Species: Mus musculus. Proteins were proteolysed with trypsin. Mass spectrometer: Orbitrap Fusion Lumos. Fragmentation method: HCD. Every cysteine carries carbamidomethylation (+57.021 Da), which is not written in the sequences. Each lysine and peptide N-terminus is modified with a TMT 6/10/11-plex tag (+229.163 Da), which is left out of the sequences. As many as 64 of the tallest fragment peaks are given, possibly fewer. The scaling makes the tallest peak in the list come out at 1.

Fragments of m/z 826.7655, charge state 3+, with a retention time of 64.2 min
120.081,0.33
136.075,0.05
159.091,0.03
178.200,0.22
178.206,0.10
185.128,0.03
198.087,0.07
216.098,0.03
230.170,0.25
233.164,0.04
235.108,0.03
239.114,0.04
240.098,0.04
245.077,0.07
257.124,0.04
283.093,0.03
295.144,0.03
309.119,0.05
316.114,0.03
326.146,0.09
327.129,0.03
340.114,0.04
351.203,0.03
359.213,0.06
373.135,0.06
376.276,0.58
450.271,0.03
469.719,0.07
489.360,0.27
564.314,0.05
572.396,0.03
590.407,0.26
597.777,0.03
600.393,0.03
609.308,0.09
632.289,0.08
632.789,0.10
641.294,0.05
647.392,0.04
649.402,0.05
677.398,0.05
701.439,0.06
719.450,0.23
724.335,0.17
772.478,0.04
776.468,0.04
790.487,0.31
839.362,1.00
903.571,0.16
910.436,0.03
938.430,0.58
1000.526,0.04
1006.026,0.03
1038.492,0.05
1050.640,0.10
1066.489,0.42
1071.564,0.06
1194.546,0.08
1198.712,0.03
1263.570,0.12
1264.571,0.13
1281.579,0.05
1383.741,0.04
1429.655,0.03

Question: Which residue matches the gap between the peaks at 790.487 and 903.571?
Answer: The two peaks differ by 113.084; this matches leucine or isoleucine (L/I), residue mass 113.084.

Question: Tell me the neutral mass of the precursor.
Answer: Subtract 1.00728 from the m/z and multiply the result by 3: 2477.275 Da.

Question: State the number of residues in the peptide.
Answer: Residue count: 17.

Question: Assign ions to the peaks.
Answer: {"y1 +K": 376.276, "y2 +L": 489.360, "y3 +T": 590.407, "y4 +E": 719.450, "y5 +A": 790.487, "y6 +L": 903.571, "y7 +F": 1050.640, "b1 +E": 359.213, "b3 +SY": 609.308, "b4 +D": 724.335, "b5 +D": 839.362, "b6 +V": 938.430, "b7 +Q": 1066.489, "b8 +Q": 1194.546, "b9 +S": 1281.579, "y3-H2O": 572.396, "y4-H2O": 701.439, "y5-H2O": 772.478, "b9-H2O": 1263.570, "a6": 910.436, "a7": 1038.492, "internal LA": 185.128, "internal QS-H2O": 198.087, "internal QS": 216.098, "internal SF": 235.108, "internal QQ": 257.124, "internal FF": 295.144, "immonium F": 120.081, "immonium Y": 136.075, "tag ion": 230.170, "b9-H2O 13C": 1264.571}

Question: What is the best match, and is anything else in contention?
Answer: ESYDDVQQSFFLAETLK
Reliability: secure, 99%
Other possibilities: n/a

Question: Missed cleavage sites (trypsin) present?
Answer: There are none.

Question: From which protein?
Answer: Mannosyl-oligosaccharide 1,2-alpha-mannosidase IA (Man1a1, P45700), residues 598 to 614 (shared; other genes: 1).

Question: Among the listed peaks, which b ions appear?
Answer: b1, b3, b4, b5, b6, b7, b8 and b9.

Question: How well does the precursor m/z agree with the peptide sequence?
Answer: We calculate m/z 826.7650, so the error is +0.6 ppm.